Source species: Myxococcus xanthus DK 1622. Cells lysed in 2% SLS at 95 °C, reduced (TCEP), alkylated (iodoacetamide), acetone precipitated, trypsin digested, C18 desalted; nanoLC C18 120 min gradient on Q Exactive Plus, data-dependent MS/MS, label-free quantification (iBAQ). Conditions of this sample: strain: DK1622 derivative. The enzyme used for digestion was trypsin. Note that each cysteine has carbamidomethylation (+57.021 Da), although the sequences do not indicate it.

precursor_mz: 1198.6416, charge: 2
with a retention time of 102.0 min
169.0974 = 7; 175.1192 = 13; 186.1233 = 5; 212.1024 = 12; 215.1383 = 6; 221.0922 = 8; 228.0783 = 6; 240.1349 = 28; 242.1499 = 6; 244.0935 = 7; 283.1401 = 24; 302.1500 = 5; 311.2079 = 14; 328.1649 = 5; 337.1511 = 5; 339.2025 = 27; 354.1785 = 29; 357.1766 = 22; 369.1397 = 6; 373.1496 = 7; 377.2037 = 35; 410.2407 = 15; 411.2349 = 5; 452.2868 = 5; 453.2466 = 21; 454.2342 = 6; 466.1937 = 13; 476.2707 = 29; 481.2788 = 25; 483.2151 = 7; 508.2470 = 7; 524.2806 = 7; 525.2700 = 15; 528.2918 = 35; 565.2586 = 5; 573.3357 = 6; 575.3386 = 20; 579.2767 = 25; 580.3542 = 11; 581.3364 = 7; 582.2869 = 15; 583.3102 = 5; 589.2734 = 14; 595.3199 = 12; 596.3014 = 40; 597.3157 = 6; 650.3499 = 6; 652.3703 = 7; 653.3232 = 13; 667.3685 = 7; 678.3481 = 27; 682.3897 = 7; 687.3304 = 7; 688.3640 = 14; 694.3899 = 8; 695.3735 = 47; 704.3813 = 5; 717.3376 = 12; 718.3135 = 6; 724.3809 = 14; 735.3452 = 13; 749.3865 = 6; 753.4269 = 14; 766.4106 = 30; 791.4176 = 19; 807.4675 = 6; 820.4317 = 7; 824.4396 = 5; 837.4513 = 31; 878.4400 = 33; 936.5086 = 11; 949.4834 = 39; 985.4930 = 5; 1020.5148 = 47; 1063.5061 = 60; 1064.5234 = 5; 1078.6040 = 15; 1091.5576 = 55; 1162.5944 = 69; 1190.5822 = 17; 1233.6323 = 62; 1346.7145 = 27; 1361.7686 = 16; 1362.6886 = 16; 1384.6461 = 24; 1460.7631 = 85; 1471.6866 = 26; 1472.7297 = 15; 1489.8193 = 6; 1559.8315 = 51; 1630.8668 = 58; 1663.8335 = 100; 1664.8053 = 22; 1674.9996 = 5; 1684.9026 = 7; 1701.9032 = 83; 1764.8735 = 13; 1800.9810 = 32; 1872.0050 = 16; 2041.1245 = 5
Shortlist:
#1 LENPAAVAAVNLAAAAASSEVVTEK	0.99
Chemical formula: C103H174N28O37 | Mass error: +3.8 ppm | Matched intensity: 62% | Backbone bonds with an ion: 20 of 24 | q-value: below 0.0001 | Protein: FHA domain/TonB domain protein (MXAN_4867, Q1D2U8) | Taxon: Myxococcus xanthus | Measured neutral mass: 2395.269 Da
Peaks accounted for:
  169.0974 int. PA
  212.1024 int. NP
  215.1383 a2+
  240.1349 int. PAA
  242.1499 int. AAV
  244.0935 int. EN
  283.1401 int. NPA
  339.2025 int. PAAV
  354.1785 int. NPAA
  357.1766 b3+
  377.2037 y3+
  410.2407 int. PAAVA
  454.2342 b4+
  476.2707 y4+
  481.2788 int. PAAVAA
  508.2470 b5-NH3+
  525.2700 b5+
  575.3386 y5+
  579.2767 b6-NH3+
  596.3014 b6+
  678.3481 b7-NH3+
  695.3735 b7+
  704.3813 y6+
  749.3865 b8-NH3+
  766.4106 b8+
  791.4176 y7+
  837.4513 b9+
  878.4400 y8+
  936.5086 b10+
  949.4834 y9+
  1020.5148 y10+
  1091.5576 y11+
  1162.5944 y12+
  1233.6323 y13+
  1346.7145 y14+
  1460.7631 y15+
  1559.8315 y16+
  1630.8668 y17+
  1701.9032 y18+
  1800.9810 y19+
  1872.0050 y20+
Likely co-fragmented peptide: QGFGPFTPGFTVVPYDDVEAVR, charge 2, m/z 1199.59; its peaks: y1+ 175.1192, y5+ 573.3357, y6+ 688.3640, b7+ 735.3452, y9+ 1063.5061, y12+ 1362.6886, y15+ 1663.8335, y16+ 1764.8735